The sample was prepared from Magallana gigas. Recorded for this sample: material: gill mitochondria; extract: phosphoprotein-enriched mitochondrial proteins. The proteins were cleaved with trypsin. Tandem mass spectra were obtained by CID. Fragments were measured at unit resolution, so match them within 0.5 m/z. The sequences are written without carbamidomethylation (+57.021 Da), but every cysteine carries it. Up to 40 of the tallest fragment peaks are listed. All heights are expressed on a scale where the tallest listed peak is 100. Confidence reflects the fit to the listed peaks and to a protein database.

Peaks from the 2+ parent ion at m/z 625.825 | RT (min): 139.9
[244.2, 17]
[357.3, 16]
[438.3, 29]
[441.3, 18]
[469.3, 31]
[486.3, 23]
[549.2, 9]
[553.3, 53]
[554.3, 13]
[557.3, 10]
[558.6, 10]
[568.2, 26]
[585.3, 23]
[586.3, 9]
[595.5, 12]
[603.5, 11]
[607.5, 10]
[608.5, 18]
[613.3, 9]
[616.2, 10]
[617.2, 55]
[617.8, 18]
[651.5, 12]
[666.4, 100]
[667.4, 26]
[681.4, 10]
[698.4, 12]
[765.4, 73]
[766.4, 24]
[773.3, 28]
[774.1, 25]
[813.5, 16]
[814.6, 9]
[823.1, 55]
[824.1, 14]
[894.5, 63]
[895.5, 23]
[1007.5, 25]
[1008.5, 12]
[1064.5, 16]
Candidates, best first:
1. WGLEVLDSFGK (0.99)
Elemental formula: C59H87N13O17 | Explained intensity: 67% | Cleavages seen: 7 of 10 | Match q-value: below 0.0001 | Protein: Nose resistant-to-fluoxetine protein N-terminal domain-containing protein (A0A8W8KSV0) | Residues: 98-108 | Protein's organism: Magallana gigas | Measured neutral mass: 1249.635 Da | Order not shown by the fragments: S8-K11
Fragment matches: 244.2 = b2, 357.3 = b3, 438.3 = y4, 486.3 = b4, 553.3 = y5, 554.3 = y5 isotope, 557.3 = a5, 585.3 = b5, 586.3 = b5 isotope, 617.2 = precursor-18^2, 666.4 = y6, 667.4 = y6 isotope, 698.4 = b6, 765.4 = y7, 766.4 = y7 isotope, 813.5 = b7, 814.6 = b7 isotope, 894.5 = y8, 895.5 = y8 isotope, 1007.5 = y9, 1008.5 = y9 isotope, 1064.5 = y10